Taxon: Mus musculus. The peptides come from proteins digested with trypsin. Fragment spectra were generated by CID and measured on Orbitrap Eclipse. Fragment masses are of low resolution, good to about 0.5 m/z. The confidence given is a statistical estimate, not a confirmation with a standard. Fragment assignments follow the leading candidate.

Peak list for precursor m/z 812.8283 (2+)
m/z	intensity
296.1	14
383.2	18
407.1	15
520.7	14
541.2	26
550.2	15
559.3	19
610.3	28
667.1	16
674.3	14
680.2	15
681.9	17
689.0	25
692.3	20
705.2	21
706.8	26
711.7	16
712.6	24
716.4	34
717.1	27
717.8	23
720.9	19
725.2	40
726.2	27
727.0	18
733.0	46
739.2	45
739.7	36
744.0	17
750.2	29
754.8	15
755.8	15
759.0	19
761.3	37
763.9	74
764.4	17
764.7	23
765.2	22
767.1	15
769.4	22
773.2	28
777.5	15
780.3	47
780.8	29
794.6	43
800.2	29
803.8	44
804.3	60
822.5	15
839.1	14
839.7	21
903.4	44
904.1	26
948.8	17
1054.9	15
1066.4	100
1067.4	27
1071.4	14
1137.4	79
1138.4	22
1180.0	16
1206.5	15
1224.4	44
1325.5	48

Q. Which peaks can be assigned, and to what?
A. 407.1 = y3 | 800.2 = y6 | 903.4 = y7 | 1066.4 = y8 | 1137.4 = y9 | 1224.4 = y10 | 1325.5 = y11 | 720.9 = y12++ | 769.4 = y13++ | 559.3 = b6 | 383.2 = b4-H2O | 541.2 = b6-H2O | 804.3 = p-H2O++ | 1067.4 = y8 13C | 1138.4 = y9 13C

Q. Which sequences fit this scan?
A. SPDTSAYCYETMEK [secure]